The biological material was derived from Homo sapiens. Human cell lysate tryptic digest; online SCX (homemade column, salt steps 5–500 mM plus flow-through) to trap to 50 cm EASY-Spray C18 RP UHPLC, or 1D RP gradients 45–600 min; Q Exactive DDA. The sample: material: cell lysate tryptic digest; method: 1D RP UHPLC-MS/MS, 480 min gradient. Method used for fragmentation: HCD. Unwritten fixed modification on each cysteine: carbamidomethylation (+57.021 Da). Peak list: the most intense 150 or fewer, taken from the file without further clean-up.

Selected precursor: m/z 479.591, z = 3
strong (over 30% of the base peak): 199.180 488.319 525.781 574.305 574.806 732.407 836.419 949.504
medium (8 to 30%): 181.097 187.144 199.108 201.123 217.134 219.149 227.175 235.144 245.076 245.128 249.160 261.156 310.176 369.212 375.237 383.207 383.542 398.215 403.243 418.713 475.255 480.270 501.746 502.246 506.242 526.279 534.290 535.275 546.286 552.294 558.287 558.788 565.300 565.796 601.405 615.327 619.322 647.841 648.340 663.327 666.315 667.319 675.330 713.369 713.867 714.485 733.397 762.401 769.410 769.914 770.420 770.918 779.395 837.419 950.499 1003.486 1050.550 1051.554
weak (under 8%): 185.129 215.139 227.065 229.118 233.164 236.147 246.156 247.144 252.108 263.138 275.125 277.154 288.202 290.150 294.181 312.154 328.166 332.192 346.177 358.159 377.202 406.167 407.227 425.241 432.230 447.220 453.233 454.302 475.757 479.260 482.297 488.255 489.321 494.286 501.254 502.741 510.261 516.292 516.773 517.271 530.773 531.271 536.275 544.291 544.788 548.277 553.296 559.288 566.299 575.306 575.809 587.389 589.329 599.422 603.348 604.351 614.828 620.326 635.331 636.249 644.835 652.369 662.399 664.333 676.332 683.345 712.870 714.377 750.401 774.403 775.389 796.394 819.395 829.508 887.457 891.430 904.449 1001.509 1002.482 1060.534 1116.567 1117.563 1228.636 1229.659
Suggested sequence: [Carbamyl]-VFPTLGIMHHNK - firm
Modifications: carbamylation on the N-terminus | Chemical formula: C65H101N19O16S | Bonds covered: 10 of 11 | Protein's organism: Homo sapiens
Peak labels: 574.305 y10++, 574.806 y10++ isotope, 836.419 y7, 949.504 y8, 525.781 y9++, 398.215 y3, 1050.550 y9, 647.841 y11++, 648.340 y11++ isotope, 666.315 y5, 383.207 y10+++, 535.275 y4, 475.255 y8++, 383.542 y10+++ isotope, 565.300 y10-H2O++, 261.156 y2, 837.419 y7 isotope, 526.279 y9++ isotope, 1051.554 y9 isotope, 950.499 y8 isotope, 418.713 y7++, 779.395 y6, 667.319 y5 isotope, 369.212 internal-PTLG, 575.306 y10++ 2nd isotope, 475.757 y8++ isotope, 290.150 b2, 819.395 y7-NH3, 517.271 y9-NH3++, 482.297 internal-PTLGI, 346.177 internal-FPT, 516.773 y9-H2O++, 406.167 internal-MHH, 432.230 y11+++, 575.809 y10++ 3rd isotope, 328.166 internal-FPT-H2O, 536.275 y4 isotope, 488.255 b4